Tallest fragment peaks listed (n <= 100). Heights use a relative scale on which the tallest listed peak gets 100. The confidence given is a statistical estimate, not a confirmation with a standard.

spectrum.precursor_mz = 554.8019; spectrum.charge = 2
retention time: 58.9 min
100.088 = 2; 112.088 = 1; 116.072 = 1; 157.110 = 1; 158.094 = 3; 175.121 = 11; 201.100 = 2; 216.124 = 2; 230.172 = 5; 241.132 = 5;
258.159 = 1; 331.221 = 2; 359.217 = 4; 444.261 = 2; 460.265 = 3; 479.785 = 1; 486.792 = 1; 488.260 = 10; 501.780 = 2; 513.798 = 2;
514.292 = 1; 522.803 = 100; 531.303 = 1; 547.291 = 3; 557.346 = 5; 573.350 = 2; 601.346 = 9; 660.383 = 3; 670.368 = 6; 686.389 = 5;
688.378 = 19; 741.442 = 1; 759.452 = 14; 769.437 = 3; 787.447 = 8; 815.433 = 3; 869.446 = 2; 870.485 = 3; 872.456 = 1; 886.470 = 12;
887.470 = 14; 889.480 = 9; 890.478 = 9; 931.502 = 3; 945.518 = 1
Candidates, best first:
1. [+229.1629]-EELSVM[+15.9949]R (confidence 0.99)
Elemental formula: C43[13C]4H82N11[15N]O16S
Calculated mass: 1107.5797 Da
Bonds covered: 6 of 6
Protein: Phenylalanine--tRNA ligase beta subunit (pheT, B8G0L9)
Organism: Desulfitobacterium hafniense
Residues the ladder does not order: none
Annotated peaks:
112.088: R-NH3 immonium
157.110: y1-H2O
158.094: y1-NH3
175.121: y1
230.172: tag ion
258.159: y2-CH4SO
331.221: a1
359.217: b1
444.261: y4-CH4SO
460.265: a2
488.260: b2
522.803: parent-CH4SO++
557.346: y5-CH4SO
573.350: a3
601.346: b3
660.383: a4
670.368: b4-H2O
686.389: y6-CH4SO
688.378: b4
759.452: a5
769.437: b5-H2O
787.447: b5
870.485: b6-CH4SO

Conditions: Sample organism: Desulfitobacterium hafniense DCB-2. Sample details: strain: DCB-2; material: cells; extract: OFF-Gel peptide fraction; fraction: 02. Proteins were digested with trypsin. Instrument used: Orbitrap Fusion Lumos. Fragmentation used: HCD.